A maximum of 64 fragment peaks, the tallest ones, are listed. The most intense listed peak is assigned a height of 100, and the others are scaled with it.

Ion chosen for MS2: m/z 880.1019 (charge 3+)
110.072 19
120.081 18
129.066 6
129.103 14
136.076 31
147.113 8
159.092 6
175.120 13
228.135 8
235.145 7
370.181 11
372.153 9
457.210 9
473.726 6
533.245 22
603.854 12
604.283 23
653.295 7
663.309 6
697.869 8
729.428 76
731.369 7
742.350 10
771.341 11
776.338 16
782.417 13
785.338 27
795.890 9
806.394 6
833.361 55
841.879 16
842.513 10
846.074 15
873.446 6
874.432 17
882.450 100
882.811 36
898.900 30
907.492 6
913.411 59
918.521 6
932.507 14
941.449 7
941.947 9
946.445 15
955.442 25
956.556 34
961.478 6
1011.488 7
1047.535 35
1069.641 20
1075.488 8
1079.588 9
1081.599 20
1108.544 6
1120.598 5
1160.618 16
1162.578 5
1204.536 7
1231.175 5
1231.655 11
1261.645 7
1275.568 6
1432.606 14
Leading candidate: FMEFDREAAFGMHLNIPATTAIR
ID confidence: 0.90
Calculated mass: 2637.2832 Da
Matched intensity: 40%
Bonds covered: 6 of 22
Precursor neutral mass: 2637.284 Da
Explained peaks:
110.072  immonium H
120.081  immonium F
175.120  y1
228.135  internal LN
603.854  y11++
729.428  y7
776.338  b13-H2O++
785.338  b13++
833.361  b14-NH3++
841.879  b14++
842.513  y8
874.432  precursor-NH3+++
898.900  b15++
946.445  b16-H2O++
955.442  b16++
956.556  y9
1069.641  y10
1432.606  b12

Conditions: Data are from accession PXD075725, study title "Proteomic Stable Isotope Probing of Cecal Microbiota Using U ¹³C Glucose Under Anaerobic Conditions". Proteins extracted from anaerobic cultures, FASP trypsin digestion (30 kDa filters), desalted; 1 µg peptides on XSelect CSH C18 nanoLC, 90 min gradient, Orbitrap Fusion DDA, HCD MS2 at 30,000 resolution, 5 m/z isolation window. Sample conditions: organism: mouse cecal microbiota; treatment: 100% U-13C glucose labelling; medium: deoxygenated M9 medium with 0.3 g/L sodium thioglycolate; setting: anaerobic incubation. Proteolysis was carried out with trypsin. Instrument = Orbitrap Fusion Lumos; fragmentation = HCD.